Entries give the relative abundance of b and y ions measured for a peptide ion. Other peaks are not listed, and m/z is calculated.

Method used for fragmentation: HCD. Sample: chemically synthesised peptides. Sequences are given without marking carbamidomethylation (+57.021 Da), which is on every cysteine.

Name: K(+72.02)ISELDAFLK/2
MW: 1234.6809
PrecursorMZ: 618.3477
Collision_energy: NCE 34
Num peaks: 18
147.113 8 y1
260.197 10 y2
314.207 12 b2
322.187 1 b5++
401.239 7 b3
407.265 12 y3
415.219 1 b7++
478.302 14 y4
530.282 1 b4
593.329 8 y5
643.366 1 b5
706.413 10 y6
758.393 5 b6
829.430 7 b7
835.456 8 y7
922.488 100 y8
976.499 1 b8
1035.572 15 y9

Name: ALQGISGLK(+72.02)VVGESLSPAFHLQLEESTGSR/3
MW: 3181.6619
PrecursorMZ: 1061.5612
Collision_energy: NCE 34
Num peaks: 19
175.119 100 y1
185.128 26 b2
370.208 63 b4
483.293 30 b5
507.252 37 y5
628.815 25 y11++
636.295 22 y6
765.337 23 y7
786.394 49 y14++
878.421 25 y8
1006.480 36 y9
1023.000 63 y19++
1072.535 28 y20++
1119.564 28 y10
1256.623 62 y11
1350.696 44 y25++
1403.691 28 y12
1571.781 71 y14
1658.813 29 y15

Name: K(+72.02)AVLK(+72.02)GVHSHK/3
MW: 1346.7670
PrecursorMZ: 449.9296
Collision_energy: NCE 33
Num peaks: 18
147.113 22 y1
272.160 53 b2
284.172 22 y2
332.680 4 y6++
371.204 32 y3
371.229 76 b3
432.738 34 y7++
484.313 15 b4
489.280 51 y8++
508.263 33 y4
532.809 4 b9++
538.814 25 y9++
574.333 30 y10++
607.331 8 y5
664.353 100 y6
741.451 6 b6
864.469 76 y7
977.553 36 y8

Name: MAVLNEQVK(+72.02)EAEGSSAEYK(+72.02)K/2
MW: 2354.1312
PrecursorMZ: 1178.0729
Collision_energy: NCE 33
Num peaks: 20
147.113 15 y1
203.085 100 b2
302.153 98 b3
347.229 56 y2
415.237 14 b4
510.292 64 y3
639.335 22 y4
658.323 17 b6
710.372 22 y5
786.381 8 b7
797.404 24 y6
884.436 23 y7
885.450 13 b8
941.457 74 y8
1070.500 41 y9
1141.537 70 y10
1270.580 58 y11
1470.696 85 y12
1471.710 58 b13
1569.764 38 y13

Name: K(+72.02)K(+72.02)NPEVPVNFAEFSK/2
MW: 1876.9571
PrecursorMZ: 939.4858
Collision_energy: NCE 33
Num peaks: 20
147.113 5 y1
234.145 5 y2
381.213 9 y3
401.239 54 b2
510.256 7 y4
515.282 51 b3
519.766 1 y9++
581.293 10 y5
612.335 1 b4
728.361 8 y6
741.378 7 b5
840.446 8 b6
842.404 17 y7
941.473 2 y8
1038.526 100 y9
1137.594 19 y10
1266.636 5 y11
1363.689 56 y12
1477.732 17 y13
1677.848 2 y14